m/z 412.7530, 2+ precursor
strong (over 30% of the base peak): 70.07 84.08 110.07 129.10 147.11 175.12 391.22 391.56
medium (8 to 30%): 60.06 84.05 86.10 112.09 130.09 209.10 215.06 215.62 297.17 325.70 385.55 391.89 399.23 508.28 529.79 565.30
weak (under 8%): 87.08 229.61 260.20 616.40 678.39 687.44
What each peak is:
- 147.11: y1
- 260.20: y2
- 616.40: y5
- 687.44: y6
- 209.10: b2
- 565.30: b5
- 678.39: b6
- 129.10: y1-18
- 130.09: y1-17
- 84.05: imm(E-18)
- 84.08: imm(K-17)
- 86.10: imm(L/I)
- 110.07: imm(H)
Assignment: HAKEVLK (prob. 98%)
Share of listed intensity explained: 39% | Bonds covered: 4 of 6 | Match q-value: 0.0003 | Source protein: Zinc finger CCCH domain-containing protein 18 (Zc3h18, Q0P678) | Protein's organism: Mus musculus | Precursor neutral mass: 823.491 Da | Order not shown by the fragments: K3-V5

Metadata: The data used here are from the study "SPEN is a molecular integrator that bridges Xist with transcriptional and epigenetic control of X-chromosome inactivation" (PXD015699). Taxon: Mus musculus. The digest was prepared with trypsin. Mass spectrometer Q Exactive HF-X, fragmentation HCD.